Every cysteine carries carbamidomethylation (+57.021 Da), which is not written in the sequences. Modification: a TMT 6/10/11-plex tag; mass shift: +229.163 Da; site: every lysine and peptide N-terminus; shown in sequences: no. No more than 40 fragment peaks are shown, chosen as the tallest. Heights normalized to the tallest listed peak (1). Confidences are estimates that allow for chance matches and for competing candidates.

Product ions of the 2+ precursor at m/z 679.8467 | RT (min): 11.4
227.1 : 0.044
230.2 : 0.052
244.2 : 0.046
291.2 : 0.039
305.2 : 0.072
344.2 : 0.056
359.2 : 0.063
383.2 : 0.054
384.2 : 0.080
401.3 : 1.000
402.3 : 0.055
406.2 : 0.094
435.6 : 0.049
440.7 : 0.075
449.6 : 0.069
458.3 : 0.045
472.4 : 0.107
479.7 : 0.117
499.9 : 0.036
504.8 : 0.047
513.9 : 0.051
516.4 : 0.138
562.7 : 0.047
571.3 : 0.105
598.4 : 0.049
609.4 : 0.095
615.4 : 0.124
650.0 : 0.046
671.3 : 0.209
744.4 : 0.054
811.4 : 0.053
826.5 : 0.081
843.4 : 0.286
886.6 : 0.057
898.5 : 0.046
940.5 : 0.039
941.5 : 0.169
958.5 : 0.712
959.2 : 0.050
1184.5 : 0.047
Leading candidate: RNDLDDPER
Match confidence: 0.99
Mods: only the fixed ones
Protein match: Splicing factor 3B subunit 3 (Sf3b3, Q921M3)
Location: 275-283
Precursor neutral mass: 1357.679 Da
Order taken from the database: R1-D3, L4-D5, P7-E8
Peak assignments: 383.2: y(3)-18, 384.2: y(3)-17, 401.3: y(3), 402.3: y(3) isotope, 472.4: a(2), 479.7: b(6)^2+, 516.4: y(4), 598.4: b(3)-17, 615.4: b(3), 744.4: y(6), 826.5: b(5)-17, 843.4: b(5), 940.5: b(6)-18, 941.5: b(6)-17, 958.5: b(6), 1184.5: b(8)

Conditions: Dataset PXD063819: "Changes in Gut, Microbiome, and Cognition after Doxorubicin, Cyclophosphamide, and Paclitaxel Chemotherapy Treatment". The sample derives from Mus musculus. Mice were treated with chemotherapy (doxorubicin, cyclophosphamide and paclitaxel) to relate intestinal inflammation, gut microbiome changes and cognitive changes. Proteins were quantified in one TMT multiplex combining treated and control samples, split into basic-pH super-fractions. The peptides come from proteins digested with trypsin. These spectra were measured on Orbitrap Eclipse. MS2 resolution: low (0.5 m/z tolerance).